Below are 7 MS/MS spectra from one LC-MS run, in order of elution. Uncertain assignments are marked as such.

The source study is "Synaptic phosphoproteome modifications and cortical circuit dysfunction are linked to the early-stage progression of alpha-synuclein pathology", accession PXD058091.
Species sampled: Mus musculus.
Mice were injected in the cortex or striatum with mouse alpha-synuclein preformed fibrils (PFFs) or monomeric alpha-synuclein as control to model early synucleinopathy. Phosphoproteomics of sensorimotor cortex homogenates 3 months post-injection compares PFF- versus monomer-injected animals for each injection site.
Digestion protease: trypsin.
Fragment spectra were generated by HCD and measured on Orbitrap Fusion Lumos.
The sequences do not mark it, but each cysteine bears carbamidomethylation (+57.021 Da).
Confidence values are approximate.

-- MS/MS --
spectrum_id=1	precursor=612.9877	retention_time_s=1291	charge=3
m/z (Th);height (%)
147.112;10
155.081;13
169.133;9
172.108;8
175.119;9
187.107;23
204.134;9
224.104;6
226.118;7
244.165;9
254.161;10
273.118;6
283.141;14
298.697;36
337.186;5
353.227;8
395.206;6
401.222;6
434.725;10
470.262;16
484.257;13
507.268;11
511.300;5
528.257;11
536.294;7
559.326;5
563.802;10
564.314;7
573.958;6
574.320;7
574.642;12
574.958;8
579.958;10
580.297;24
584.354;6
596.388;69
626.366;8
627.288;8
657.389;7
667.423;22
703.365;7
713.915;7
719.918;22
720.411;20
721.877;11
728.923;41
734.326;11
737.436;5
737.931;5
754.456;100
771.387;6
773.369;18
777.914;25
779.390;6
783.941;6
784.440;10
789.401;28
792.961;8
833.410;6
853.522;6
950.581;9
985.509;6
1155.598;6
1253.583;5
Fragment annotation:
147.112 → y(1)
244.165 → y(2)
596.388 → y(5)
298.697 → y(5)^2+
667.423 → y(6)
754.456 → y(7)
853.522 → y(8)
950.581 → y(9)
777.914 → y(14)^2+
155.081 → b(2)
283.141 → b(3)
536.294 → b(5)
737.436 → y(7)-NH3
728.923 → y(14)-H3PO4^2+
789.401 → b(8)-H3PO4
395.206 → b(8)-H3PO4^2+
985.509 → b(10)-H3PO4
187.107 → internal VS
226.118 → internal PQ
254.161 → internal PR
353.227 → internal PVR
Sequences that fit:
1. GPQPRPSS(ph)PVSAPVRPK (likely)
2. GPQPRPS(ph)SPVSAPVRPK (unlikely)
The site of the modification is ambiguous.

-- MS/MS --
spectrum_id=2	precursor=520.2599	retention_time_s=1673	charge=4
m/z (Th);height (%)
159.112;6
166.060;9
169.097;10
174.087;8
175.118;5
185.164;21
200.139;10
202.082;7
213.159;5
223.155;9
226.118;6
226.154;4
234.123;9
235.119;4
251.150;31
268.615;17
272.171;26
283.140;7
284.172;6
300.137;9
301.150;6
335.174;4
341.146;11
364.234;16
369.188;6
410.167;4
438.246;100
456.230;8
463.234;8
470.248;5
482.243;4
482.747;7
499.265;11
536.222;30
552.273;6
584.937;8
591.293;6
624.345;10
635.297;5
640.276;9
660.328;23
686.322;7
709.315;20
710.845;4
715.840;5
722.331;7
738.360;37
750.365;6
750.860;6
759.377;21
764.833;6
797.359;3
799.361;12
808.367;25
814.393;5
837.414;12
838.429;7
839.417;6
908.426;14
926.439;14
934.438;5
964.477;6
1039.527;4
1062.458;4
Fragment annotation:
284.172 → y(2)
470.248 → y(3)
686.322 → y(5)
814.393 → y(6)
1039.527 → y(8)
709.315 → y(11)^2+
808.367 → y(13)^2+
584.937 → y(14)^3+
660.328 → y(16)^3+
213.159 → b(2)
797.359 → y(6)-NH3
463.234 → y(7)-NH3^2+
710.845 → y(12)-H3PO4^2+
759.377 → y(13)-H3PO4^2+
799.361 → y(13)-H2O^2+
185.164 → a(2)
364.234 → internal ILH
Sequences that fit:
1. VILHPTPNS(ph)PKQSEWHK (confident)
Probably co-isolated: NSVFQQGMK/2 at m/z 519.76, with b(2) 202.082, b(3) 301.150, y(3) 335.174, y(5) 591.293, y(6) 738.360

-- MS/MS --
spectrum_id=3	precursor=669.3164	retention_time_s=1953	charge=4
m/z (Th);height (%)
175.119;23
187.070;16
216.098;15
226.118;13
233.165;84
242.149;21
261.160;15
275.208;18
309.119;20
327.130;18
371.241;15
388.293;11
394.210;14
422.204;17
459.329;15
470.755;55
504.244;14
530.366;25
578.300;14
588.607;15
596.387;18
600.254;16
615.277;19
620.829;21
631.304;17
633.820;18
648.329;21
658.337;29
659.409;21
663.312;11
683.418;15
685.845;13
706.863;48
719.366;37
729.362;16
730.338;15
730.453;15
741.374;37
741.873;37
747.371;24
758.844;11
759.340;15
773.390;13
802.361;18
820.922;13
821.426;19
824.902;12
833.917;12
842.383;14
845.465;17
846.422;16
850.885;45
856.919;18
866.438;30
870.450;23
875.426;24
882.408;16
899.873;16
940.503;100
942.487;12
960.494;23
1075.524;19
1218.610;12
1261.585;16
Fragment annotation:
175.119 → y(1)
371.241 → y(3)
596.387 → y(5)
683.418 → y(6)
940.503 → y(8)
470.755 → y(8)^2+
578.300 → y(10)^2+
685.845 → y(12)^2+
729.362 → y(13)^2+
856.919 → y(16)^2+
187.070 → b(2)
658.337 → b(7)
633.820 → y(11)-NH3^2+
327.130 → b(4)-H2O
600.254 → b(12)-H2O^2+
216.098 → internal GAS
Sequences that fit:
1. EGASLLSHS(ph)PGTSSQSQPCSPKPVR (possible)
2. EGAS(ph)LLSHSPGTSSQSQPCSPKPVR (unlikely)
3. EGASLLS(ph)HSPGTSSQSQPCSPKPVR (unlikely)
The site of the modification is ambiguous.

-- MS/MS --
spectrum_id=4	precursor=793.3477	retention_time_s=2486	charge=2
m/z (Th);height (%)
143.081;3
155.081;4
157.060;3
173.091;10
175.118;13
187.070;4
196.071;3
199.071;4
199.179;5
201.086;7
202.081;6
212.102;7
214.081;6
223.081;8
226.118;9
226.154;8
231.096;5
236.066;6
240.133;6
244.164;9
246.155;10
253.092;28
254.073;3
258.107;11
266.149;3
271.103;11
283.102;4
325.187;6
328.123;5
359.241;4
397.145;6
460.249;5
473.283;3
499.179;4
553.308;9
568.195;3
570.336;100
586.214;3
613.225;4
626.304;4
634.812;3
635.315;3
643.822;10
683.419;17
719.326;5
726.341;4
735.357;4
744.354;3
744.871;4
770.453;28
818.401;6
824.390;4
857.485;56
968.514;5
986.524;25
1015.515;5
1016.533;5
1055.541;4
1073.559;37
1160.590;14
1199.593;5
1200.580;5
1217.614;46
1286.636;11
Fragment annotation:
175.118 → y(1)
246.155 → y(2)
359.241 → y(3)
473.283 → y(4)
570.336 → y(5)
683.419 → y(6)
770.453 → y(7)
857.485 → y(8)
986.524 → y(9)
1073.559 → y(10)
1160.590 → y(11)
1217.614 → y(12)
202.081 → b(2)
553.308 → y(5)-NH3
968.514 → y(9)-H2O
1055.541 → y(10)-H2O
1199.593 → y(12)-H2O
1200.580 → y(12)-NH3
1286.636 → y(13)-H3PO4
643.822 → y(13)-H3PO4^2+
271.103 → b(3)-H3PO4
328.123 → b(4)-H3PO4
744.354 → prec-H3PO4^2+
212.102 → internal PN
325.187 → internal LPN
Sequences that fit:
1. NSS(ph)GSSESSLPNLAR (confident)

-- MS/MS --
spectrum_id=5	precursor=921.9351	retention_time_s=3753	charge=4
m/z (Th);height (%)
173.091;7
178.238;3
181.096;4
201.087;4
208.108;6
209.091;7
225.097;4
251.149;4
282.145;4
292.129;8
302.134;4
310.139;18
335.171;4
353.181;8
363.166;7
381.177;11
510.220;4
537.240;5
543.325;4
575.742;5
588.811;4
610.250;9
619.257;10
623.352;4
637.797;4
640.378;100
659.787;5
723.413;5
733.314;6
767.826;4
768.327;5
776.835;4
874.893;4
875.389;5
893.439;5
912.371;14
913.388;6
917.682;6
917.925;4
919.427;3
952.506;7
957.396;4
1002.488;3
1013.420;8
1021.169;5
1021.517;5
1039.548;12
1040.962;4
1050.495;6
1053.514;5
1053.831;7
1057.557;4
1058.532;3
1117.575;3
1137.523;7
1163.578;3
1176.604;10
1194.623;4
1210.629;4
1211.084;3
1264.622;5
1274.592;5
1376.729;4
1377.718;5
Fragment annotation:
543.325 → y(5)
640.378 → y(6)
1050.495 → y(10)
1137.523 → y(11)
1274.592 → y(12)
637.797 → y(12)^2+
1053.514 → y(31)^3+
623.352 → y(6)-NH3
723.413 → y(7)-H3PO4
875.389 → y(8)-NH3
952.506 → y(10)-H3PO4
1039.548 → y(11)-H3PO4
1176.604 → y(12)-H3PO4
588.811 → y(12)-H3PO4^2+
1376.729 → y(14)-H3PO4
208.108 → b(2)-H2O
209.091 → b(2)-NH3
310.139 → b(3)-NH3
381.177 → b(4)-NH3
510.220 → b(5)-NH3
912.371 → b(10)-H2O
1013.420 → b(11)-H2O
575.742 → b(12)-H2O^2+
619.257 → b(13)-H2O^2+
733.314 → b(15)-H2O^2+
776.835 → b(16)-H2O^2+
919.427 → b(19)-H2O^2+
1040.962 → b(21)-NH3^2+
917.682 → prec-NH3^4+
173.091 → internal TA
201.087 → internal AE
225.097 → internal HS
251.149 → internal LH
302.134 → internal TAE
917.925 → prec-NH3^4+ 13C
Sequences that fit:
1. QPTAEGSGSDTHSVESLTAQNLSLHSGTAT(ph)PPLTGR (possible)
2. QPTAEGSGSDTHSVESLTAQNLSLHSGT(ph)ATPPLTGR (unlikely)
The site of the modification is ambiguous.

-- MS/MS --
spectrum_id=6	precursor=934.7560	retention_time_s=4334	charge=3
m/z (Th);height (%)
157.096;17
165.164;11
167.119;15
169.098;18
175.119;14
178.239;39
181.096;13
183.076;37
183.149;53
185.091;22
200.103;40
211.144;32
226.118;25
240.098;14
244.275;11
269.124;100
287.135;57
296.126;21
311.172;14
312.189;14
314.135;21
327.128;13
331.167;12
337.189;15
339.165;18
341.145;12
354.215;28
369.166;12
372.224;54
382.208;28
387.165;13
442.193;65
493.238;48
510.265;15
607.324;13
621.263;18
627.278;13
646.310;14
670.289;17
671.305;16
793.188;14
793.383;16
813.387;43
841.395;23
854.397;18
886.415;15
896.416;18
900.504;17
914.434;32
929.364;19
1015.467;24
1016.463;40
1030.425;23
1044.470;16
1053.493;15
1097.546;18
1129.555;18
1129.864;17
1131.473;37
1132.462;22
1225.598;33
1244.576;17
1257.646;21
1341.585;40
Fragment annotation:
372.224 → y(3)
929.364 → y(8)
1030.425 → y(9)
1131.473 → y(10)
1341.585 → y(12)
671.305 → y(12)^2+
200.103 → b(2)
287.135 → b(3)
841.395 → b(8)
354.215 → y(3)-H2O
183.076 → b(2)-NH3
269.124 → b(3)-H2O
382.208 → b(4)-H2O
296.126 → internal PSE-H2O
312.189 → internal PLT
314.135 → internal PSE
442.193 → internal PSEQ
670.289 → internal PSEQPM
Sequences that fit:
1. AQSLPSEQPMGTFSPLTTSDTSS(ph)PQK (likely)
2. AQSLPSEQPMGTFSPLTTSDTS(ph)SPQK (unlikely)
3. AQSLPSEQPMGTFSPLTTSDT(ph)SSPQK (unlikely)
The site of the modification is ambiguous.

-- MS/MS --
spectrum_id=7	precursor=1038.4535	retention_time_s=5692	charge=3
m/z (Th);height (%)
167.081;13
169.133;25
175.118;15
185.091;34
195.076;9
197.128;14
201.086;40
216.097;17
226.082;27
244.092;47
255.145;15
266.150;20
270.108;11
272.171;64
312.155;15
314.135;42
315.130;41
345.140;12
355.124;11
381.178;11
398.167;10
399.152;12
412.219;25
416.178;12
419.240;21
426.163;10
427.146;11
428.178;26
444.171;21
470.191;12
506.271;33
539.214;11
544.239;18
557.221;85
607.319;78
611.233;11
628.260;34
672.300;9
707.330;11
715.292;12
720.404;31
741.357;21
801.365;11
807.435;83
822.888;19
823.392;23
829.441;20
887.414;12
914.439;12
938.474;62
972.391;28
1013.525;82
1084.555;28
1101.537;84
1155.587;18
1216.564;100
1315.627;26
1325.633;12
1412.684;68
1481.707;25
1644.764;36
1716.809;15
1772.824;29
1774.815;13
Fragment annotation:
175.118 → y(1)
272.171 → y(2)
419.240 → y(3)
506.271 → y(4)
607.319 → y(5)
720.404 → y(6)
807.435 → y(7)
938.474 → y(8)
1101.537 → y(9)
1216.564 → y(10)
1315.627 → y(11)
1412.684 → y(12)
185.091 → b(2)
314.135 → b(3)
428.178 → b(4)
557.221 → b(5)
628.260 → b(6)
715.292 → b(7)
972.391 → b(9)
255.145 → y(2)-NH3
1481.707 → y(13)-H3PO4
741.357 → y(13)-H3PO4^2+
1644.764 → y(14)-H3PO4
822.888 → y(14)-H3PO4^2+
1772.824 → y(16)-H3PO4
167.081 → b(2)-H2O
539.214 → b(5)-H2O
611.233 → b(6)-NH3
169.133 → internal PV-CO
197.128 → internal PV
201.086 → internal AE
216.097 → internal SQ
226.082 → internal EN-H2O
244.092 → internal EN
312.155 → internal PVD
315.130 → internal AEN
345.140 → internal SQE
416.178 → internal EASQ
444.171 → internal AENE
823.392 → y(14)-H3PO4^2+ 13C
Sequences that fit:
1. (ac)-AAENEASQESALGAYS(ph)PVDYMSITSFPR (confident)